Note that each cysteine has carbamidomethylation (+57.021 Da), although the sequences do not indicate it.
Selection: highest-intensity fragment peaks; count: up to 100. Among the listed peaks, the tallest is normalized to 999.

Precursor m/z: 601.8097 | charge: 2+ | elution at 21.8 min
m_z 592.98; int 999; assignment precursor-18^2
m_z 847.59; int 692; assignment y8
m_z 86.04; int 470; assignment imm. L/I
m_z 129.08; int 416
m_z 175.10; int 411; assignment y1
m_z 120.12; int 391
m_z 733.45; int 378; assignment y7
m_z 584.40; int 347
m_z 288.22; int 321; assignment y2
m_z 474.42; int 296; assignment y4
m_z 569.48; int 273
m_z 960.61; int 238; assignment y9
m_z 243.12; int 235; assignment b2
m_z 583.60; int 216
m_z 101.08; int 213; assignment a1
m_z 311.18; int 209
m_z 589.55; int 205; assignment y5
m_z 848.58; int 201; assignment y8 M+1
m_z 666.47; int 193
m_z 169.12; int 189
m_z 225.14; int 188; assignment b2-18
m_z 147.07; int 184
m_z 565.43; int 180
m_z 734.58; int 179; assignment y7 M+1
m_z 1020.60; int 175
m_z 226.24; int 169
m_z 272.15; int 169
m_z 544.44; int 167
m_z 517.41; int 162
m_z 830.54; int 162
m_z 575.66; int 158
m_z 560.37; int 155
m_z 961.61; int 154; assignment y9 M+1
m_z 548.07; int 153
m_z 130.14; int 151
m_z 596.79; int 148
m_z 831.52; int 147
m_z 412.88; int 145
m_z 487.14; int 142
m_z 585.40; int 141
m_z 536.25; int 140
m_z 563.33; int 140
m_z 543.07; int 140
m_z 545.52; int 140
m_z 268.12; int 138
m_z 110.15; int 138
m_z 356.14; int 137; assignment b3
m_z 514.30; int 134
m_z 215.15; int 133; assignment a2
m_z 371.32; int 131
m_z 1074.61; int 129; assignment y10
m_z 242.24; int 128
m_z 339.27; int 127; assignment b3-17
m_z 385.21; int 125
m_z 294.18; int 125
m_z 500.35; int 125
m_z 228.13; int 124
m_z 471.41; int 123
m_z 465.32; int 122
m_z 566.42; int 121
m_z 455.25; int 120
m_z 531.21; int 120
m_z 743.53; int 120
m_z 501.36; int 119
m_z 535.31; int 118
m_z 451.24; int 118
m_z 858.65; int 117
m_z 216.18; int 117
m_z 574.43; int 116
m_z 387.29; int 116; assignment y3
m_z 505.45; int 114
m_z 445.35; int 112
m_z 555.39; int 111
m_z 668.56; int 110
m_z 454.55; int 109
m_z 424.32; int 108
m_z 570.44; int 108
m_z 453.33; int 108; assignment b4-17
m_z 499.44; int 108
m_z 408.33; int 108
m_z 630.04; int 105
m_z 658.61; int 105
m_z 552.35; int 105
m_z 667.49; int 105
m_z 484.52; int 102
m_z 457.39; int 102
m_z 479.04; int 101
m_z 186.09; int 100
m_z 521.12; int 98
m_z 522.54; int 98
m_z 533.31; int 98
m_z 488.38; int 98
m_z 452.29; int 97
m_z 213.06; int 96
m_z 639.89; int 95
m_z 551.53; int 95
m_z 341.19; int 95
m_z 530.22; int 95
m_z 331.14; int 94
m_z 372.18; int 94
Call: QNINGSDSVIR, confident
Mods: none; Chemical formula: C48H83N17O19; Theoretical neutral mass: 1201.6051 Da; Mass error: -0.2 ppm; Bond coverage: 9 of 10; Order not shown by the fragments: G5-S6

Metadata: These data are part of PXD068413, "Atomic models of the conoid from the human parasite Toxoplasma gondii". The specimen is from Toxoplasma gondii. Protease for the digest: trypsin. Acquired on Orbitrap Eclipse. Low-resolution MS/MS; allow 0.5 m/z on fragment masses.